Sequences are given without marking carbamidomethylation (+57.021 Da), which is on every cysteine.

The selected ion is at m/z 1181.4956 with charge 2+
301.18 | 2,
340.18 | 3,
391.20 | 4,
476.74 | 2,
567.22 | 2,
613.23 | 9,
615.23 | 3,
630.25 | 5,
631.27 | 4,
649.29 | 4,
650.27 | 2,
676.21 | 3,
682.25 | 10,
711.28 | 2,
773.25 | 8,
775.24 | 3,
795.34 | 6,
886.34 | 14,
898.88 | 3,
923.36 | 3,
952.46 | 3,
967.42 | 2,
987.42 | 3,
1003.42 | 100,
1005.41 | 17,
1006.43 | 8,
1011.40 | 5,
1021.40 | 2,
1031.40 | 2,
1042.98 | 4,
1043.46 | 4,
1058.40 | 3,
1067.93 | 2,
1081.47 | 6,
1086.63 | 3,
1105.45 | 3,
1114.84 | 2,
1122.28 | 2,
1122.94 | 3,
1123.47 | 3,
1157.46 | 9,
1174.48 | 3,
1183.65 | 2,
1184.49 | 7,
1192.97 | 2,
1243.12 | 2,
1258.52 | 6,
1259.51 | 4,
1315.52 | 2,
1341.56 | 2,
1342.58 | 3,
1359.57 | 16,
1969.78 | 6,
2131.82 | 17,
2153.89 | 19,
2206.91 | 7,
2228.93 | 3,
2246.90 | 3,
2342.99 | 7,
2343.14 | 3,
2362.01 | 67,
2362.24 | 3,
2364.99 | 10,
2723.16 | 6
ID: DYWTYHGSFTTPPCEECIV
Match probability: 99%
Other possibilities: n/a
Mods: only the fixed ones; Molecular formula: C106H144N24O34S2; Error: +2.0 ppm; Matched intensity: 41%; Bond coverage: 9 of 18; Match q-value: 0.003; Neutral mass: 2360.977 Da; Termini: one end was not made by the enzyme; Order taken from the database: D1-T4, Y5-G7, S8-F9, P12-C14
Annotated peaks: 391.20 is y3, 613.23 is internal PPCEE, 631.27 is y5-H2O, 649.29 is y5, 676.21 is internal PCEEC, 711.28 is b5-H2O, 773.25 is internal PPCEEC, 898.88 is y15^2+, 923.36 is b7, 1003.42 is y8, 1122.94 is b18^2+, 1157.46 is b9, 1258.52 is b10, 1341.56 is b11-H2O, 1359.57 is b11, 2131.82 is b17, 2228.93 is y18-H2O

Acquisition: The sample was sourced from Mus musculus. Digest: trypsin. The instrument was timsTOF Pro. Fragment peaks have been charge-reduced to 1+ wherever their charge could be determined.